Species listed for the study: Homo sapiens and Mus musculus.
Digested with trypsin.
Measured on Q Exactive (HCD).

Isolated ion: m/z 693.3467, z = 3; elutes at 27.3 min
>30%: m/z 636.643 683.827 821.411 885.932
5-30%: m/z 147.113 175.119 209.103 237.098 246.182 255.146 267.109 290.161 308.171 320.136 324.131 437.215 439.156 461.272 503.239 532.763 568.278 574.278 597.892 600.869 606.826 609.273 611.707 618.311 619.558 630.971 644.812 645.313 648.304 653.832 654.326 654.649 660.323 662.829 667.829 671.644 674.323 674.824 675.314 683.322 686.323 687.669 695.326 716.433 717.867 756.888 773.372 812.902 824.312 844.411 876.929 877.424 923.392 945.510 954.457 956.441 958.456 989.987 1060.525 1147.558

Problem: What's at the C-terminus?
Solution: Arginine, symbol R.

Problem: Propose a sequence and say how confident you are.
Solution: VAHEEERVGLNAQAAC[+57.0215]APR (99%)

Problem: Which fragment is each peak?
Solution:
175.119 → y1
255.146 → y2-NH3
290.161 → b3-H2O
308.171 → b3
437.215 → b4
503.239 → y4
574.278 → y5
636.643 → y17+++
644.812 → b12-NH3++
645.313 → y6
660.323 → y18+++
687.669 → parent-NH3+++
756.888 → y14++
773.372 → y7
812.902 → y15-NH3++
821.411 → y15++
844.411 → y8
876.929 → y16-H2O++
877.424 → y16-NH3++
885.932 → y16++
954.457 → y17++
958.456 → y9
989.987 → y18++